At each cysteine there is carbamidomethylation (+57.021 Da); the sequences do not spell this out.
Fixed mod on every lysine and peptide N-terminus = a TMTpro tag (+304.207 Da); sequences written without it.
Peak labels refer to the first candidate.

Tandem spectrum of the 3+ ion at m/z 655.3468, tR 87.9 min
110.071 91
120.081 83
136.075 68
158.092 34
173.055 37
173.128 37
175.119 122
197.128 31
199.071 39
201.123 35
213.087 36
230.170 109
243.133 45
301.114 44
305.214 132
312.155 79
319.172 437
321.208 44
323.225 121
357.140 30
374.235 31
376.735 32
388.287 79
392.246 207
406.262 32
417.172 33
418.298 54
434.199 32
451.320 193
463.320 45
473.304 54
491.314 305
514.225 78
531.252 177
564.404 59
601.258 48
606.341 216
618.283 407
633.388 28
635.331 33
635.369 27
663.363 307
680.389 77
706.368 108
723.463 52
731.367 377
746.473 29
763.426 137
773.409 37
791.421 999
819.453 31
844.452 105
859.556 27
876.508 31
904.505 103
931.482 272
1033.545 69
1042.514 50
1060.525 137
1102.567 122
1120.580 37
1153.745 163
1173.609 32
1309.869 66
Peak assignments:
- 158.092: y1-NH3
- 173.055: int(N[Deamidated]G)
- 173.128: int(SL-CO)
- 175.119: y1
- 201.123: int(SL)
- 213.087: int(PD)
- 243.133: int(IE)
- 301.114: int(N[Deamidated]GQ)
- 305.214: tag ion
- 319.172: y3
- 357.140: int(SPDG)
- 392.246: b1
- 417.172: y4-NH3
- 434.199: y4
- 463.320: a2
- 473.304: b2-H2O
- 491.314: b2
- 514.225: y5-NH3
- 531.252: y5
- 601.258: y6-NH3
- 606.341: b3
- 618.283: y6
- 635.369: a4
- 663.363: b4
- 731.367: y7
- 763.426: a5
- 773.409: b5-H2O
- 791.421: b5
- 844.452: y8
- 876.508: a6
- 904.505: b6
- 931.482: y9
- 1033.545: b7
- 1042.514: y10-H2O
- 1060.525: y10
- 1102.567: b8-H2O
- 1120.580: b8
- 1173.609: y11
Candidates:
* SVN[Deamidated]GQIESLISPDGSR	very high, 99%
Mods: deamidation on N3
Molecular formula: C76[13C]7H139N21[15N]2O31
Theoretical neutral mass: 1963.0183 Da
Error: +0.1 ppm
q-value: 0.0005
Protein match: Collagen alpha-1(III) chain (Col3a1, P08121)
Residues: 1238-1253
Organism: Mus musculus

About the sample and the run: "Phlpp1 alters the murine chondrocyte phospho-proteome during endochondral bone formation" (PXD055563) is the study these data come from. The biological source of the sample is Mus musculus. Experimental condition: material: chondrocytes; extract: total protein (unenriched); fraction: 08. Digested with trypsin. Data acquired on Orbitrap Fusion Lumos.